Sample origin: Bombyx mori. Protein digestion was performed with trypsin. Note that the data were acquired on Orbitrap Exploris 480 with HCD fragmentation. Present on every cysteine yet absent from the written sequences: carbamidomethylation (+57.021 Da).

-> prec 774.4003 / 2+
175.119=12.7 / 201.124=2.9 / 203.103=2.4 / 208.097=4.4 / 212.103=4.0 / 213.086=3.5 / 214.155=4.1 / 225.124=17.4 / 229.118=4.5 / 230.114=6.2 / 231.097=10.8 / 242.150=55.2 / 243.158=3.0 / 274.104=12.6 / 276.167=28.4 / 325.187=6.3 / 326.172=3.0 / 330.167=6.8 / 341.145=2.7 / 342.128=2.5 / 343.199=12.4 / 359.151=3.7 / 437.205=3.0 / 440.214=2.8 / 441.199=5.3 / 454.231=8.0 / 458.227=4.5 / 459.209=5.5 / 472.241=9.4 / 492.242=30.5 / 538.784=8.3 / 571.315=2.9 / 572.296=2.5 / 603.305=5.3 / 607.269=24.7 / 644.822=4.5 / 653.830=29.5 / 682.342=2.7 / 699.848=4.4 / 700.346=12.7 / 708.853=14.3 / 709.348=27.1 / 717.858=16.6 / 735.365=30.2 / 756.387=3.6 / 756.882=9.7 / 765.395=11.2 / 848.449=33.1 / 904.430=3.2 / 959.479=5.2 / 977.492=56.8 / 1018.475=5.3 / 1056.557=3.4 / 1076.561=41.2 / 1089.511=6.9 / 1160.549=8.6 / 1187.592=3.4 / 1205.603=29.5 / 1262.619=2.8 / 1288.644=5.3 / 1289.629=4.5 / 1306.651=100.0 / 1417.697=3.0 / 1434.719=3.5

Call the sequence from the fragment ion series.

For precursor m/z 774.4003 and charge 2+: neutral mass 1546.786 Da.

The y series goes from the C-terminus, and its starting value is water plus a proton (19.018):
y1 175.119: +156.101 = R
y2 276.167: +101.048 = T
y4 492.242: +216.075 = tentatively D + T, or E + S, order unknown
y5 607.269: +115.027 = D
y6 735.365: +128.096 = K
y7 848.449: +113.084 = L/I
y8 977.492: +129.043 = E
y9 1076.561: +99.069 = V
y10 1205.603: +129.042 = E
y11 1306.651: +101.048 = T
y12 1434.719: +128.068 = Q
Subtract the last y ion from the whole peptide (MH+): 113.07 = L/I

Reading from the N-terminal end, the b series starts at a proton (1.007):
b2 242.150: +241.143 = tentatively L/I + Q, order unknown
b3 343.199: +101.049 = T
b4 472.241: +129.042 = E
b5 571.315: +99.074 = V
b6 700.346: +129.031 = E
b ion 1056.557: +356.211 = a gap (residues unknown)

Together the steps give LQTEVELKD[gap 216.075]TR, with each open stretch written as its mass. Mass does not tell L from I, so L stands for either.

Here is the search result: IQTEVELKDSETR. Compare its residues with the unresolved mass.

216.075 Da is SE, whose residues add up to 216.075.
Calculated mass 1546.784 Da; observed 1546.786 Da.

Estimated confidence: almost certain
Identified fragments: 175.119 y1 | 276.167 y2 | 492.242 y4 | 607.269 y5 | 735.365 y6 | 848.449 y7 | 977.492 y8 | 1076.561 y9 | 538.784 y9 2+ | 1205.603 y10 | 603.305 y10 2+ | 1306.651 y11 | 653.830 y11 2+ | 1434.719 y12 | 717.858 y12 2+ | 242.150 b2 | 343.199 b3 | 472.241 b4 | 571.315 b5 | 700.346 b6 | 1056.557 b9 | 572.296 b10 2+ | 959.479 y8-H2O | 1187.592 y10-H2O | 1288.644 y11-H2O | 1289.629 y11-NH3 | 644.822 y11-H2O 2+ | 708.853 y12-H2O 2+ | 709.348 y12-NH3 2+ | 225.124 b2-NH3 | 325.187 b3-H2O | 326.172 b3-NH3 | 454.231 b4-H2O | 682.342 b6-H2O | 214.155 a2 | 765.395 precursor-H2O 2+ | 201.124 int(EV-CO) | 203.103 int(TE-CO) | 212.103 int(QT-H2O) | 213.086 int(TE-H2O) | 229.118 int(EV) | 230.114 int(QT) | 231.097 int(TE) | 330.167 int(TEV) | 458.227 int(QTEV) | 459.209 int(TEVE)